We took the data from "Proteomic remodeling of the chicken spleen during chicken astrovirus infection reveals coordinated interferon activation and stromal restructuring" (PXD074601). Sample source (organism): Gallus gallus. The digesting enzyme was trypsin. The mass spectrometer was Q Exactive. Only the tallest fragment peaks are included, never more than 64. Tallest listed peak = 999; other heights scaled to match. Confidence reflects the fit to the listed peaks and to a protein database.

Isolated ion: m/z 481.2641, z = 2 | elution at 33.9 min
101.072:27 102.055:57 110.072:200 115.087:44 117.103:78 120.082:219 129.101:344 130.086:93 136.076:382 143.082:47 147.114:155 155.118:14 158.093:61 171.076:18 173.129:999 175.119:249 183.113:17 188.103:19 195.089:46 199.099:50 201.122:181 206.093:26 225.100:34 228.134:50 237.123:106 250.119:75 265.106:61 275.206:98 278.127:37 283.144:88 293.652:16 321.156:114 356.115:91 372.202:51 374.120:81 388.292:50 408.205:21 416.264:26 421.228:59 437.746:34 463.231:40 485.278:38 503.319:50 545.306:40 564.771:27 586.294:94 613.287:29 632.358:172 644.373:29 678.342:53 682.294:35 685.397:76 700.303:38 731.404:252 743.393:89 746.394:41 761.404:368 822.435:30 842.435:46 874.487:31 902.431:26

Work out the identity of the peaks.
  147.114 y(1) +K
  275.206 y(2) +K
  388.292 y(3) +L
  503.319 y(4) +D
  632.358 y(5) +E
  761.404 y(6) +E
  874.487 y(7) +L
  437.746 y(7)++
  201.122 b(2) +SL
  408.205 b(7)++
  129.101 y(1)-H2O
  130.086 y(1)-NH3
  743.393 y(6)-H2O
  372.202 y(6)-H2O++
  183.113 b(2)-H2O
  173.129 a(2)
  374.120 int EED
  102.055 imm. E

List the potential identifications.
#1 SLEEDLKK | 0.99